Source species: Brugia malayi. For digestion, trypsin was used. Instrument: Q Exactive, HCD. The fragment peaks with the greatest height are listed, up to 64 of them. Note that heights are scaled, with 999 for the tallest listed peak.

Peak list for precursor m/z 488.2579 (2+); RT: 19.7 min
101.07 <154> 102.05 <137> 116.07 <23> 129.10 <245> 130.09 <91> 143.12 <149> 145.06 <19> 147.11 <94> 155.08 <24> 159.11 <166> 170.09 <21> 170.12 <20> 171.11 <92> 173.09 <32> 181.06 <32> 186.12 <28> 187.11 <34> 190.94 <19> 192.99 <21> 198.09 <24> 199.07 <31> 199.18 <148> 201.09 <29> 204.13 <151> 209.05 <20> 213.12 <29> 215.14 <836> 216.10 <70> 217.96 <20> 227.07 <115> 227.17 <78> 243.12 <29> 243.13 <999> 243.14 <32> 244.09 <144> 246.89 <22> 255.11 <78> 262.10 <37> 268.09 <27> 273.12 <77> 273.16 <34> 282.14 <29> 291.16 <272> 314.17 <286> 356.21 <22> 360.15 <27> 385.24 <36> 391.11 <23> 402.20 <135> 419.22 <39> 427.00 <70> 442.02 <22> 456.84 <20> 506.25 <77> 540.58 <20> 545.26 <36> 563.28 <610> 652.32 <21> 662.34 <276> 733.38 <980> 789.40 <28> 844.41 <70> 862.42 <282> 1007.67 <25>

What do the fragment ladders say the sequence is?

Precursor (2+) at m/z 488.2579: neutral mass 974.501 Da.

y ladder, starting at 19.018 for water plus a proton, read from the C-terminus:
y1 147.11: +128.09 = K
y2 204.13: +57.02 = G
y3 291.16: +87.03 = S
y4 419.22: +128.06 = Q
y5 506.25: +87.03 = S
y6 563.28: +57.03 = G
y7 662.34: +99.06 = V
y8 733.38: +71.04 = A
y9 862.42: +129.04 = E
From the last y ion to the intact peptide (MH+): 113.09 = L/I

b ions read from the N-terminal end; the starting point is a proton (1.007):
b2 243.13: +242.12 = a gap consistent with E + L/I, or K + N
b3 314.17: +71.04 = A

The match is IEAVGSQSGK (calculated mass 974.503 Da). These steps cannot tell L from I.

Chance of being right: 99%
Assignments:
243.13,b2+
733.38,y8+
215.14,a2+
563.28,y6+
314.17,b3+
862.42,y9+
662.34,y7+
291.16,y3+
129.10,y1-H2O+
101.07,Imm-Q
204.13,y2+
143.12,internal AV-CO
102.05,Imm-E
402.20,y4-NH3+
147.11,y1+
171.11,internal AV
130.09,y1-NH3+
255.11,internal GSQ-H2O
273.12,internal GSQ
506.25,y5+
216.10,internal SQ
844.41,y9-H2O+
419.22,y4+
545.26,y6-H2O+
273.16,y3-H2O+
187.11,y2-NH3+
173.09,internal EA-CO
201.09,internal EA
282.14,y6++
186.12,y2-H2O+
360.15,internal GSQS
198.09,internal SQ-H2O
145.06,internal GS